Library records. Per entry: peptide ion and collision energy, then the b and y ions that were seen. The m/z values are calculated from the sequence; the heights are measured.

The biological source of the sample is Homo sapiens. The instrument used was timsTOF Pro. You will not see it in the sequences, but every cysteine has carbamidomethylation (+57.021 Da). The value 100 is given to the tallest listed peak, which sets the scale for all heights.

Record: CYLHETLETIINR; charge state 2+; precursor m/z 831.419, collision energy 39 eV
437.185 54 b3
574.244 54 b4
616.378 67 y5
703.287 100 b5
745.420 59 y6
804.334 75 b6
858.504 99 y7
917.419 67 b7
959.552 63 y8
1088.595 71 y9
1225.654 66 y10

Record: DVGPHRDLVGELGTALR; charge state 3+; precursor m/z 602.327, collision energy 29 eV
359.240 55 y3
445.728 58 b8 2+
517.309 80 y5
588.294 21 b11 2+
630.393 15 y6
650.373 35 y12 2+
662.337 26 b6
718.902 33 y13 2+
759.436 26 y7
767.428 65 y14 2+
795.939 100 y15 2+
816.457 32 y8
915.526 26 y9
1046.538 58 b10

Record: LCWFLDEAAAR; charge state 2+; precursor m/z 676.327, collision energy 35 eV
274.122 13 b2
388.230 20 y4
460.201 24 b3
517.273 50 y5
607.270 30 b4
632.300 22 y6
745.384 92 y7
835.381 21 b6
892.452 100 y8
1078.532 26 y9
1238.562 15 y10

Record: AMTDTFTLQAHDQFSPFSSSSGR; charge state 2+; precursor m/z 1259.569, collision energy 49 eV
304.133 98 b3
824.390 100 y8
881.407 84 b8
911.422 75 y9
1186.549 21 y11
1217.562 51 b11

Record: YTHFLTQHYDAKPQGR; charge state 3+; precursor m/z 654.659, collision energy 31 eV
360.199 57 y3
386.209 44 y7 2+
402.177 54 b3
457.252 100 y4
467.741 46 y8 2+
536.270 62 y9 2+
585.347 39 y5
596.283 45 b9 2+
650.823 42 y11 2+
653.796 49 b10 2+
656.384 67 y6
662.330 35 b5
771.411 48 y7
780.900 62 y13 2+
934.474 31 y8
1028.495 30 b8

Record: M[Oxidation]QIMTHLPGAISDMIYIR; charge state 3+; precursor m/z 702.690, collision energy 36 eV
276.101 44 b2
379.670 44 b6 2+
436.212 31 b7 2+
451.266 51 y3
548.768 56 b10 2+
564.350 47 y4
605.310 19 b11 2+
618.326 62 y11 2+
621.273 47 b5
674.868 48 y12 2+
695.391 75 y5
758.332 55 b6
793.922 47 y14 2+
810.418 50 y6
828.401 33 b15 2+
859.442 48 y15 2+
871.416 34 b7
897.450 100 y7
915.984 31 y16 2+
968.469 31 b8
1010.534 12 y8
1081.571 32 y9
1096.528 10 b10
1138.593 35 y10
1235.645 19 y11
1348.729 31 y12

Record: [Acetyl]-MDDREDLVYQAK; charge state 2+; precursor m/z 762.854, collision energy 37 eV
218.150 15 y2
346.208 41 y3
404.112 10 b3
509.272 58 y4
560.213 17 b4
608.340 25 y5
689.256 16 b5
721.424 26 y6
804.283 58 b6
836.451 13 y7
917.367 50 b7
965.494 28 y8
1016.435 100 b8
1121.595 3 y9
1179.499 67 b9
1307.557 30 b10
1351.649 9 y11
1378.594 11 b11

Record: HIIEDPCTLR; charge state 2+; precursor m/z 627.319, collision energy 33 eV
251.150 100 b2
389.251 57 y3
493.277 43 b4
608.304 45 b5
646.334 51 y5
761.361 53 y6
890.404 63 y7
1003.488 53 y8
1116.572 29 y9

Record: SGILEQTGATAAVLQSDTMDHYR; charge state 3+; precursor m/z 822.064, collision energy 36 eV
475.241 83 y3
500.271 85 b5
628.330 82 b6
822.356 69 y6
857.436 18 b9
868.407 78 y16 2+
937.383 46 y7
958.484 44 b10
982.960 85 y18 2+
1024.415 100 y8
1029.521 33 b11
1047.481 45 y19 2+
1152.474 50 y9
1435.663 37 y12

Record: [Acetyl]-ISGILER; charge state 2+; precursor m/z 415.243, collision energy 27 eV
243.134 37 b2
300.155 37 b3
304.162 21 y2
413.239 26 b4
417.246 35 y3
530.330 100 y4
655.366 17 b6
674.383 29 y6

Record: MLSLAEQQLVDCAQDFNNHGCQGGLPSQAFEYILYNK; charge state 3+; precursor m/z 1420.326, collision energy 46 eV
261.156 44 y2
516.285 59 b5
537.303 62 y4
645.328 58 b6
773.386 57 b7
813.451 52 y6
901.445 17 b8
942.493 36 y7
1014.529 49 b9
1113.597 7 b10
1160.599 54 y9
1205.566 51 y21 2+
1228.624 17 b11
1280.554 55 b22 2+
1394.118 76 b25 2+
1400.643 100 y24 2+
1472.742 28 y12
1585.708 69 b29 2+
1587.750 36 b14
1679.766 54 y29 2+

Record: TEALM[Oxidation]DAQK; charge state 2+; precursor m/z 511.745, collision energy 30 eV
231.098 72 b2
346.208 26 y3
415.219 100 b4
461.235 48 y4
608.271 29 y5
721.355 37 y6
792.392 39 y7
921.435 43 y8

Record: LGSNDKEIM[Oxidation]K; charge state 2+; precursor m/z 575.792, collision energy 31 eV
407.232 62 y3
536.275 67 y4
664.370 96 y5
857.436 65 b8
893.440 100 y7
1004.472 85 b9
1037.493 59 y9